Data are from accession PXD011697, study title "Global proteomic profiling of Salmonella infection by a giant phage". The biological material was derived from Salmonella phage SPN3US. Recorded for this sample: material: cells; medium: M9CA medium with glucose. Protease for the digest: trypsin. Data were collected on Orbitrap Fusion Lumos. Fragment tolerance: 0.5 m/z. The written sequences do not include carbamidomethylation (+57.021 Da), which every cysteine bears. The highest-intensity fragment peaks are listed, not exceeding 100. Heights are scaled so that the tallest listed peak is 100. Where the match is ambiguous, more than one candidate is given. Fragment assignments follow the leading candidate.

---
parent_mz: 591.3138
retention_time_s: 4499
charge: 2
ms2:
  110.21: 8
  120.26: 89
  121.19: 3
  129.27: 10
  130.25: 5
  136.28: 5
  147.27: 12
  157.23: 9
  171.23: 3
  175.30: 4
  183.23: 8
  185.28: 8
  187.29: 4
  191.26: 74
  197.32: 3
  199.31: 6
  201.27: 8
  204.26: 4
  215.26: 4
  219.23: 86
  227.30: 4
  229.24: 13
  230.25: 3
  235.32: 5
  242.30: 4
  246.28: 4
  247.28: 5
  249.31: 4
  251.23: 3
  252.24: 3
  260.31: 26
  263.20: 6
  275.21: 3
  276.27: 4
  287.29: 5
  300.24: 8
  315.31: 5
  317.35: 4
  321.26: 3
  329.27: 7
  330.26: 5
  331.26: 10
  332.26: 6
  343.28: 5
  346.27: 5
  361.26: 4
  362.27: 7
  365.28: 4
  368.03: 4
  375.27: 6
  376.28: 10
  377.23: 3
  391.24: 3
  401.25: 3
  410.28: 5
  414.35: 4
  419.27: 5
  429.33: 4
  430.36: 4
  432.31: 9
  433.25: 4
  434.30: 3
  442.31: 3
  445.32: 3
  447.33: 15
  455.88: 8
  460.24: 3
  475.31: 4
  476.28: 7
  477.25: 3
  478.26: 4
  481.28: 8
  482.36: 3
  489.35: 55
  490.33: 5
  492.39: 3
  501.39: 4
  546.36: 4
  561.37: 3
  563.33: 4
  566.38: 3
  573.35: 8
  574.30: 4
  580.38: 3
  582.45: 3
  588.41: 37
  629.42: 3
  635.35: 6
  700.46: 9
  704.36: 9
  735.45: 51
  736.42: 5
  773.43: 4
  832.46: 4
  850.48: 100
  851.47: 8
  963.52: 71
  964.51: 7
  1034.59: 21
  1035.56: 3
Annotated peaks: 850.48 y8; 219.23 b2; 191.26 a2; 963.52 y9; 489.35 y5; 735.45 y7; 588.41 y6; 260.31 y2; 1034.59 y10; 447.33 b4; 147.27 y1; 129.27 y1-18; 432.31 y4; 201.27 b2-18; 851.47 y8 iso1; 964.51 y9 iso1; 375.27 y3; 419.27 a4; 490.33 y5 iso1; 736.42 y7 iso1; 429.33 b4-18; 414.35 y4-18; 832.46 y8-18; 242.30 y2-18; 433.25 y4 iso1
Best match: FAIDFVGGDLK 99%
Modified residues: none | Theoretical neutral mass: 1180.6128 Da | Precursor mass error: +0.2 ppm | Order not shown by the fragments: none